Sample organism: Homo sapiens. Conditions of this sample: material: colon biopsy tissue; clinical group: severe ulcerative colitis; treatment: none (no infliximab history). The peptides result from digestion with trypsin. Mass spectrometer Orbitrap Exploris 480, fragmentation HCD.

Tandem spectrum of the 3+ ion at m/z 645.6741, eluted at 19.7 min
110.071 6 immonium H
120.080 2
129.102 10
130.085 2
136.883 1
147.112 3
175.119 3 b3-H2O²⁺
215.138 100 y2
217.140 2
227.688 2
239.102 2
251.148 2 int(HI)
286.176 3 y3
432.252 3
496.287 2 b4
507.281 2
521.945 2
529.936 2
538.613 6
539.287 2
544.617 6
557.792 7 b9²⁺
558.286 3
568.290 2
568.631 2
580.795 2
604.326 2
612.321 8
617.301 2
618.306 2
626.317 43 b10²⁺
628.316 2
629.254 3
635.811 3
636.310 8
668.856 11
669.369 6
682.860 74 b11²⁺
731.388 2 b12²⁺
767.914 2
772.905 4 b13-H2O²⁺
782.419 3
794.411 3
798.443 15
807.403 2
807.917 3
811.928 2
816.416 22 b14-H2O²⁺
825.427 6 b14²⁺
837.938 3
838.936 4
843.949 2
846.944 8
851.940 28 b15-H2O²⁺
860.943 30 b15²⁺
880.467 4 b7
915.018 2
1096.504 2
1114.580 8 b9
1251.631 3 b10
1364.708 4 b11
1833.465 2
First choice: RPLEQQQPHHIPTSAPV
Confidence in the match: 0.99
Alternative assignments: none in contention
PTMs: none | Elemental formula: C85H135N27O25 | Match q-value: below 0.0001 | Cleavage: one end was not made by the enzyme